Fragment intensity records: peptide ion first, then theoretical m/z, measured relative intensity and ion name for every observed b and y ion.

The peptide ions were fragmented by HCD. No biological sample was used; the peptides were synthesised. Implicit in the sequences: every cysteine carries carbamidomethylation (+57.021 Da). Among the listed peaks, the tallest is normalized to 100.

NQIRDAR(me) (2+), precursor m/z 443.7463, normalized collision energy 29
(189.1346,8%) <y1>
(243.1088,9%) <b2>
(260.1717,100%) <y2>
(356.1928,2%) <b3>
(375.1987,4%) <y3>
(627.3209,80%) <b5>
(644.3839,1%) <y5>
(698.3580,2%) <b6>

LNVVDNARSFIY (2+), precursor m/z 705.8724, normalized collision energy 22
(182.0812,24%) <y1>
(228.1343,100%) <b2>
(295.1652,49%) <y2>
(327.2027,78%) <b3>
(426.2711,23%) <b4>
(442.2336,3%) <y3>
(485.2592,4%) <b9++>
(529.2657,3%) <y4>
(541.2980,12%) <b5>
(558.7935,55%) <b10++>
(592.3090,10%) <y10++>
(615.3355,75%) <b11++>
(649.3304,6%) <y11++>
(655.3409,3%) <b6>
(685.3668,14%) <y5>
(726.3781,4%) <b7>
(756.4039,11%) <y6>
(870.4468,21%) <y7>
(882.4792,8%) <b8>
(969.5112,7%) <b9>
(985.4738,88%) <y8>
(1084.5422,88%) <y9>
(1116.5796,72%) <b10>
(1183.6106,39%) <y10>
(1229.6637,17%) <b11>
(1297.6536,4%) <y11>

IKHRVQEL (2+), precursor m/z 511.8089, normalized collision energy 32
(132.1019,3%) <y1>
(242.1863,8%) <b2>
(261.1445,2%) <y2>
(381.7403,5%) <b6++>
(391.2194,28%) <y6++>
(446.2616,13%) <b7++>
(455.2669,37%) <y7++>
(535.3463,3%) <b4>
(634.4147,2%) <b5>
(644.3726,13%) <y5>
(762.4733,6%) <b6>
(781.4315,100%) <y6>
(891.5159,2%) <b7>
(909.5265,12%) <y7>

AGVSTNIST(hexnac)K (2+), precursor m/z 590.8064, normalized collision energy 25
(129.0659,15%) <b2>
(147.1128,12%) <y1>
(228.1343,100%) <b3>
(315.1663,40%) <b4>
(416.2140,17%) <b5>
(451.2399,4%) <y2>
(530.2569,13%) <b6>
(538.2719,24%) <y3>
(643.3409,60%) <b7>
(651.3560,9%) <y4>
(730.3730,18%) <b8>
(765.3989,21%) <y5>
(866.4465,19%) <y6>
(953.4786,76%) <y7>

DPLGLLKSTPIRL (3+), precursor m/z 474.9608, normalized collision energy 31
(213.0870,37%) <b2>
(249.6736,21%) <y4++>
(288.2030,4%) <y2>
(326.1711,12%) <b3>
(383.1925,13%) <b4>
(401.2871,7%) <y3>
(407.7609,20%) <y7++>
(464.3029,13%) <y8++>
(496.2766,11%) <b5>
(498.3398,85%) <y4>
(520.8450,10%) <y9++>
(549.3557,100%) <y10++>
(599.3875,20%) <y5>
(605.8977,61%) <y11++>
(609.3607,7%) <b6>
(654.4241,6%) <y12++>
(686.4196,87%) <y6>
(814.5145,30%) <y7>
(824.4876,2%) <b8>
(927.5986,7%) <y8>

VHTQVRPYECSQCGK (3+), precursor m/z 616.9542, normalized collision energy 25
(204.1343,2%) <y2>
(237.1346,35%) <b2>
(338.1823,3%) <b3>
(361.2088,1%) <b6++>
(364.1649,2%) <y3>
(642.7766,3%) <y10++>
(692.3109,5%) <y11++>
(739.2862,1%) <y6>
(756.3401,12%) <y12++>
(806.8640,100%) <y13++>
(851.8749,1%) <b14++>
(875.3934,2%) <y14++>
(1128.4448,2%) <y9>

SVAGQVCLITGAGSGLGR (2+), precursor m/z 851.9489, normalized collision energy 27
(187.1077,11%) <b2>
(232.1404,8%) <y2>
(258.1448,10%) <b3>
(443.2249,10%) <b5>
(542.2933,10%) <b6>
(546.2994,28%) <y6>
(617.3365,9%) <y7>
(674.3580,41%) <y8>
(702.3239,7%) <b7>
(758.8987,10%) <y16++>
(775.4057,79%) <y9>
(888.4897,47%) <y10>
(1001.5738,25%) <y11>
(1161.6045,100%) <y12>
(1260.6729,48%) <y13>
(1445.7529,7%) <y15>
(1516.7900,8%) <y16>

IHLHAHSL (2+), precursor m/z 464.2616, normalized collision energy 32
(110.0706,65%) <H immonium>
(132.1019,16%) <y1>
(219.1339,26%) <y2>
(251.1503,100%) <b2>
(355.1983,10%) <b6++>
(356.1928,37%) <y3>
(364.2343,21%) <b3>
(398.7143,38%) <b7++>
(407.7196,84%) <y7++>
(427.2299,22%) <y4>
(564.2889,35%) <y5>
(572.3303,12%) <b5>
(677.3729,44%) <y6>
(814.4318,12%) <y7>

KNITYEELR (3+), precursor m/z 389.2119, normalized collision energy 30
(175.1190,95%) <y1>
(288.2030,80%) <y2>
(356.2292,28%) <b3>
(417.2456,73%) <y3>
(457.2769,40%) <b4>
(462.2453,13%) <y7++>
(546.2882,100%) <y4>
(620.3402,19%) <b5>
(709.3515,26%) <y5>
(749.3828,2%) <b6>

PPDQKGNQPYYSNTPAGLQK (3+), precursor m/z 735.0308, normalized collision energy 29
(147.1128,14%) <y1>
(195.1128,3%) <b2>
(275.1714,16%) <y2>
(307.1870,5%) <y6++>
(310.1397,10%) <b3>
(357.7109,3%) <y7++>
(369.1825,3%) <b7++>
(388.2554,4%) <y3>
(433.2118,13%) <b8++>
(438.1983,17%) <b4>
(445.2769,16%) <y4>
(481.7382,20%) <b9++>
(516.3140,7%) <y5>
(539.7800,2%) <y10++>
(563.2698,47%) <b10++>
(566.2933,10%) <b5>
(613.3668,100%) <y6>
(644.8015,32%) <b11++>
(669.8381,32%) <y12++>
(688.3175,9%) <b12++>
(714.4145,31%) <y7>
(737.3577,14%) <b7>
(745.3389,15%) <b13++>
(795.8628,14%) <b14++>
(828.4574,36%) <y8>
(865.4163,53%) <b8>
(879.9077,2%) <b16++>
(883.4470,3%) <y16++>
(908.4185,8%) <b17++>
(915.4894,98%) <y9>
(947.4763,2%) <y17++>
(964.9605,3%) <b18++>
(1028.9897,2%) <b19++>
(1053.5161,19%) <y19++>
(1078.5527,84%) <y10>
(1125.5323,9%) <b10>
(1241.6161,17%) <y11>
(1288.5957,4%) <b11>
(1338.6688,26%) <y12>
(1590.7183,2%) <b14>

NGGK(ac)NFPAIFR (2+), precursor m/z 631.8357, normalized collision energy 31
(172.0717,8%) <b2>
(175.1190,8%) <y1>
(229.0931,6%) <b3>
(322.1874,24%) <y2>
(399.1987,11%) <b4>
(435.2714,8%) <y3>
(506.3085,7%) <y4>
(513.2416,3%) <b5>
(603.3613,100%) <y5>
(660.3100,5%) <b6>
(750.4297,35%) <y6>
(864.4727,68%) <y7>
(1034.5781,11%) <y8>
(1091.5996,10%) <y9>
(1148.6211,4%) <y10>